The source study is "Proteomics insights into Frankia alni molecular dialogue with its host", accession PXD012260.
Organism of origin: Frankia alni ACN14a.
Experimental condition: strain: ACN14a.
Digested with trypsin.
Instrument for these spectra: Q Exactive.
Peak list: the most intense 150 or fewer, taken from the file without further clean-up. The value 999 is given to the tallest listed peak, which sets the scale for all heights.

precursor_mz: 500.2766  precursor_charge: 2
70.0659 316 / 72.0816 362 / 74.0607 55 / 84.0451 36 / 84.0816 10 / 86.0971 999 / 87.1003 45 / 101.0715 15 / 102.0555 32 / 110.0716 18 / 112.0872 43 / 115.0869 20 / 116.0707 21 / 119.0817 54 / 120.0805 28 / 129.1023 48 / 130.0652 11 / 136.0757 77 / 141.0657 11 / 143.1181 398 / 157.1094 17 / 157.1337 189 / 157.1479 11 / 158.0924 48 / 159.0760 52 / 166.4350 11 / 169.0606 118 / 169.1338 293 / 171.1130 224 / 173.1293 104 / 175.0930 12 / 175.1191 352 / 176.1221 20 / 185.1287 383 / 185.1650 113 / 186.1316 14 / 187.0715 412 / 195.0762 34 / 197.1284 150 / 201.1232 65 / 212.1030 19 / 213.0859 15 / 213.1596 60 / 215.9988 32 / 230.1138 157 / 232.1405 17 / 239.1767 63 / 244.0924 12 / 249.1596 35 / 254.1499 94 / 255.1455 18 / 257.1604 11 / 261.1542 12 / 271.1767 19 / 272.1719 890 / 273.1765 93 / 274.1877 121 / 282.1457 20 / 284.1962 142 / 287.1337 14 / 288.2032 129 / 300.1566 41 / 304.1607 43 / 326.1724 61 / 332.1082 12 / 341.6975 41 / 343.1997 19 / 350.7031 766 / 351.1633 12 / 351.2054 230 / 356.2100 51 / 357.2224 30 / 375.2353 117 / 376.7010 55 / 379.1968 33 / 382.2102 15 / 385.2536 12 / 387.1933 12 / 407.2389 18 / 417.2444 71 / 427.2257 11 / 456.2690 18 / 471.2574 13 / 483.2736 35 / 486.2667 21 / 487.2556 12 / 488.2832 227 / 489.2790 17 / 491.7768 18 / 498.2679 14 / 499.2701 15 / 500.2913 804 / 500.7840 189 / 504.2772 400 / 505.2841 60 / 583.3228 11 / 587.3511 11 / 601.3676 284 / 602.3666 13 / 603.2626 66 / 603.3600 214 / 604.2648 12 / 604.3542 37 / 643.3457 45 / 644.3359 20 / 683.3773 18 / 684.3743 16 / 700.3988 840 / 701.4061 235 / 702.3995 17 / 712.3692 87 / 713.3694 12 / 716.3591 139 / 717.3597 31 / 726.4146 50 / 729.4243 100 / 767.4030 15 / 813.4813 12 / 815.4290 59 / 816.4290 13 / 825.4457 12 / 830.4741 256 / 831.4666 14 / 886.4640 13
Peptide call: LAVLSEDPR, strong; alternatively EGLPVETVR, very weak
PTMs: none
Precursor error: -1.0 ppm
Bonds covered: 6 of 8
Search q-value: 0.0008
From protein: Maltooligosyl trehalose synthase ((1, 4)-alpha-D-glucan 1-alpha-D-glucosylmutase) (treY, Q0RNX0)
Residues: 522-530
Observed mass: 998.539 Da
Annotation, assuming the first:
175.1191: y(1)
272.1719: y(2)
387.1933: y(3)
716.3591: y(6)
815.4290: y(7)
886.4640: y(8)
185.1287: b(2)
284.1962: b(3)
825.4457: b(8)
157.1094: y(1)-18
158.0924: y(1)-17
255.1455: y(2)-17
157.1337: a(2)
332.1082: int(SED)
70.0659: P immonium
72.0816: V immonium
84.0451: E-18 immonium
86.0971: L/I immonium
102.0555: E immonium
112.0872: R-17 immonium
87.1003: L/I immonium+i
176.1221: y(1)+i
186.1316: b(2)+i
273.1765: y(2)+i
717.3597: y(6)+i
816.4290: y(7)+i
Looks chimeric with: AVTQLALER, charge 2, m/z 500.79; its peaks: b(2) 171.1130, y(2) 304.1607, y(3) 417.2444, y(4) 488.2832, y(5) 601.3676, y(6) 729.4243, y(7) 830.4741